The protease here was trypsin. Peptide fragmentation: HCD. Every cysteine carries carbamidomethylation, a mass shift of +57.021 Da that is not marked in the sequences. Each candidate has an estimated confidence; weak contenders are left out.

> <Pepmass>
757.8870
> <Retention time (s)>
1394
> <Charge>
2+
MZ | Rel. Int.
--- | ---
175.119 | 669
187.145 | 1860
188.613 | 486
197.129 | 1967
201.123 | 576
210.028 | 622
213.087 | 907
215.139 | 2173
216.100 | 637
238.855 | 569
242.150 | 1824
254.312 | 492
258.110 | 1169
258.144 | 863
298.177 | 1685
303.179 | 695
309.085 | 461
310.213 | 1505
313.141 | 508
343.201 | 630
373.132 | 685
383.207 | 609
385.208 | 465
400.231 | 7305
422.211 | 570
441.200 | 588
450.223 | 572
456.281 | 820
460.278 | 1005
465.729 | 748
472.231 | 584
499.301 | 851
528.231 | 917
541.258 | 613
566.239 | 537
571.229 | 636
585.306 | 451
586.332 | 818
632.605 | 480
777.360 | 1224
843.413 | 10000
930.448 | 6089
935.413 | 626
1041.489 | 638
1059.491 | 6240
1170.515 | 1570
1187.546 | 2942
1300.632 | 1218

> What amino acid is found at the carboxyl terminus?
That is arginine (R).

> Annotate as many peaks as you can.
{"y1+": 175.119, "y3+": 303.179, "y4+": 400.231, "y5+": 499.301, "y6+": 586.332, "y8+": 843.413, "y8++": 422.211, "y9+": 930.448, "y9++": 465.729, "y10+": 1059.491, "y11+": 1187.546, "y12+": 1300.632, "b2+": 215.139, "b4+": 456.281, "y4-NH3+": 383.207, "y10-H2O+": 1041.489, "y11-NH3+": 1170.515, "b2-H2O+": 197.129, "b3-H2O+": 310.213, "a2+": 187.145, "int LQ": 242.150, "int QE": 258.110, "int TLQ": 343.201}

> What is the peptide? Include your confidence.
ITLQESPCSVPAGR
Confidence in the match: secure

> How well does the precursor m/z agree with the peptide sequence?
Against the calculated m/z of 757.8852, the error is +2.4 ppm.

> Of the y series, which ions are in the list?
y1, y3, y4, y5, y6, y8, y9, y10, y11 and y12.

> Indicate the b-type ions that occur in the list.
b2 and b4.